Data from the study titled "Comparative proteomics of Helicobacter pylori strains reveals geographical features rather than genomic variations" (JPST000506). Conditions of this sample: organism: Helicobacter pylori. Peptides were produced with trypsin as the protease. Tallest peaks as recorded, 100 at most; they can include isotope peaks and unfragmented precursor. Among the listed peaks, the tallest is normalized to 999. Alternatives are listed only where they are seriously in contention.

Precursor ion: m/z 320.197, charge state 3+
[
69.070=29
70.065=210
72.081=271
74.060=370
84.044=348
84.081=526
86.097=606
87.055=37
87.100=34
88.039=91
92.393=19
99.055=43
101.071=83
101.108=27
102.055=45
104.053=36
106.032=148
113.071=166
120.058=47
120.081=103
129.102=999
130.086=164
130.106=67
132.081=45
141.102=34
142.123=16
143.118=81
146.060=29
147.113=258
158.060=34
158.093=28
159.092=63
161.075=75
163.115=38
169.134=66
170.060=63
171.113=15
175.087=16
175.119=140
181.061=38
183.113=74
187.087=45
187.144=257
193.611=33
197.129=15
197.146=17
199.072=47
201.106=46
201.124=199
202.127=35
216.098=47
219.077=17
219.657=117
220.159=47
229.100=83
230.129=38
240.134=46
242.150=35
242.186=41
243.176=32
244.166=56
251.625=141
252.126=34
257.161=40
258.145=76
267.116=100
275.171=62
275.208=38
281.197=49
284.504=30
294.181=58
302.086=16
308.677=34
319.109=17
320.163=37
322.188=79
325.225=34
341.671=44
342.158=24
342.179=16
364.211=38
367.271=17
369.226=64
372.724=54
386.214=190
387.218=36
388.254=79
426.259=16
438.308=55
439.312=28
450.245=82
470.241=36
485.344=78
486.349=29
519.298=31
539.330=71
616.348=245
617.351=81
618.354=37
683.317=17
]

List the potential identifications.
1. TIKPMLQK (prob. 99%)

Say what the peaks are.
129.10 is y1-H2O, 86.10 is L/I immonium, 84.08 is K-NH3 immonium, 74.06 is y1^2, 84.04 is Q-NH3 immonium, 147.11 is y1, 187.14 is a2, 616.35 is y5, 70.07 is P immonium, 130.09 is y1-NH3, 101.07 is Q immonium, 617.35 is y5 13C, 388.25 is y3, 258.15 is y2-NH3, 130.11 is y1-H2O 13C, 275.17 is y2, 372.72 is y6^2, 257.16 is y2-H2O, 163.12 is b3-H2O^2, 364.21 is y6-NH3^2, 618.35 is y5 13C2, 104.05 is M immonium, 470.24 is internal PMLQ, 308.68 is y5^2, 87.10 is L/I immonium 13C, 325.23 is b3-H2O, 519.30 is y4, 101.11 is K immonium, 197.13 is b2-H2O

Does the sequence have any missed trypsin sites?
No missed cleavages.

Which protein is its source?
Acriflavin resistance protein (B0X41_04870, A0AB36KC38, Helicobacter pylori), residues 157 to 164; number of other genes with the same peptide: 27.

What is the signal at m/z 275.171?
m/z: 275.171 | Ion: y2 | Description: the last 2 residues (QK), charge 1+

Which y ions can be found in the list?
y1, y2, y3, y4, y5 and y6.